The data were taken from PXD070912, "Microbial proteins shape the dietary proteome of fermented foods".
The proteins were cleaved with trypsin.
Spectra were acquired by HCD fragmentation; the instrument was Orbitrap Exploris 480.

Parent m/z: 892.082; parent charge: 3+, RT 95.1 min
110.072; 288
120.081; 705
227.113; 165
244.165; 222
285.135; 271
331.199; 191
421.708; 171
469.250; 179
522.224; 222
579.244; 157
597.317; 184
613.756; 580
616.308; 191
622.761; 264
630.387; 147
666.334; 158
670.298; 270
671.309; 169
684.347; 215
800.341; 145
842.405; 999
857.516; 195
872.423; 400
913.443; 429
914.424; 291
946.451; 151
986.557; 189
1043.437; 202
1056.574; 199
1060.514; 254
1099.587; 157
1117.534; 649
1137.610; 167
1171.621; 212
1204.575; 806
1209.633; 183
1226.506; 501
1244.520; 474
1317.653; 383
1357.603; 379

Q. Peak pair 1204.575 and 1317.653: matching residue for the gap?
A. The difference is 113.078, which corresponds to leucine or isoleucine (L/I), residue mass 113.084.

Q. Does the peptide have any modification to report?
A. No, nothing to report.

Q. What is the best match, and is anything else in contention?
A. RQQEEENEGGSILSGFAPEFLEHA (firm, 99%)

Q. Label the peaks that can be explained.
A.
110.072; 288 imm H
120.081; 705 imm F
227.113; 165 y(2)
244.165; 222 ?
285.135; 271 ?
331.199; 191 ?
421.708; 171 y(7)++
469.250; 179 ?
522.224; 222 b(8)++
579.244; 157 b(10)++
597.317; 184 ?
613.756; 580 b(11)-H2O++
616.308; 191 y(5)
622.761; 264 b(11)++
630.387; 147 ?
666.334; 158 ?
670.298; 270 b(12)-H2O++
671.309; 169 b(5)
684.347; 215 ?
800.341; 145 b(6)
842.405; 999 y(7)
857.516; 195 ?
872.423; 400 ?
913.443; 429 y(8)
914.424; 291 ?
946.451; 151 ?
986.557; 189 ?
1043.437; 202 b(8)
1056.574; 199 ?
1060.514; 254 y(9)
1099.587; 157 ?
1117.534; 649 y(10)
1137.610; 167 ?
1171.621; 212 ?
1204.575; 806 y(11)
1209.633; 183 ?
1226.506; 501 b(11)-H2O
1244.520; 474 b(11)
1317.653; 383 y(12)
1357.603; 379 b(12)